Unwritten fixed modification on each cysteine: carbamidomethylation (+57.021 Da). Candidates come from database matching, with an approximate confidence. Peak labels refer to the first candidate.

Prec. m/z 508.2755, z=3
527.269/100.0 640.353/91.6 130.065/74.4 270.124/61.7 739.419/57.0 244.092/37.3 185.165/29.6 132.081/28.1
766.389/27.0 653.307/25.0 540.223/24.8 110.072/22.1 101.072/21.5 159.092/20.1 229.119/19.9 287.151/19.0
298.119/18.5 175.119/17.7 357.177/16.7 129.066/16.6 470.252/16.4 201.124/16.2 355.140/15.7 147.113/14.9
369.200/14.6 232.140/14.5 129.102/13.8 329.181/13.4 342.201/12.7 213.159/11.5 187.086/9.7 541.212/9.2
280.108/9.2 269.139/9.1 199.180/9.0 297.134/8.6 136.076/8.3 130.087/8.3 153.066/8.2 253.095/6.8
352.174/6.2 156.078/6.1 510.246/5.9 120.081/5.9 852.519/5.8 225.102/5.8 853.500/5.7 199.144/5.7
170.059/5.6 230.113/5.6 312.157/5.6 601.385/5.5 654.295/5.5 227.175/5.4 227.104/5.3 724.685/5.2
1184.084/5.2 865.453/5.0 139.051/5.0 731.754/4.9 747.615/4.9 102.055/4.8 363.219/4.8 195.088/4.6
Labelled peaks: y1 +R = 175.119, y2 +G = 232.140, y3 +H = 369.200, y4 +T = 470.252, y5 +G = 527.269, y6 +I = 640.353, y7 +V = 739.419, y3-NH3 = 352.174, y5-NH3 = 510.246, b2-H2O = 297.134, b2-NH3 = 298.119, b3-NH3 = 355.140, b5-H2O = 540.223, b6-H2O = 653.307, b7-H2O = 766.389, b8-H2O = 865.453, a1 = 101.072, a2 = 287.151, int(GA) = 129.066, int(LV-CO) = 185.165, int(HG) = 195.088, int(LL-CO) = 199.180, int(DL-CO) = 201.124, int(LV) = 213.159, int(LL) = 227.175, int(DL) = 229.119, int(GAD) = 244.092, int(DLL) = 342.201, int(GADL) = 357.177, Imm-H = 110.072, Imm-W = 159.092
ID: QWGADLLVIGTHGR (almost certain, 99%)
Modifications: none
Precursor mass error: -0.4 ppm
Matched intensity: 65%
Bond coverage: 7 of 13
Protein: Universal stress protein (H16_A3519, Q0K5Z3)
Residues: 110-123
Taxon: Cupriavidus necator
Neutral mass: 1521.805 Da
Order not fixed by the main ion series: Q1-L7

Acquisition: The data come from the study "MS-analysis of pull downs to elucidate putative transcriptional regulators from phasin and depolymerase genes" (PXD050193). Organism: Cupriavidus necator H16. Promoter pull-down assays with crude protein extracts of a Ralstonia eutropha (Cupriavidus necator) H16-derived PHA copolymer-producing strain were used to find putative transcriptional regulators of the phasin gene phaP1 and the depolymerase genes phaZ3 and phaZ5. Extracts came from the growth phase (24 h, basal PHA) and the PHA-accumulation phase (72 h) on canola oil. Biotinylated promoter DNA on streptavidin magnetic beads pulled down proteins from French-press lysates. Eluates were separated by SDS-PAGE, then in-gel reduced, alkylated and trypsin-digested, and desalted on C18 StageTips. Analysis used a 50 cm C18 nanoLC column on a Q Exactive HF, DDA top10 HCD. Conditions of this sample: strain: Re2058/pCB113 (derived from H16); material: promoter pull-down eluate from crude protein extract; medium: mineral salts medium with canola oil and urea; treatment: promoter DNA pull-down. Cleaved with trypsin. For these measurements the instrument was Q Exactive HF. Where isotope peaks gave a fragment's charge, it was converted to its singly charged m/z.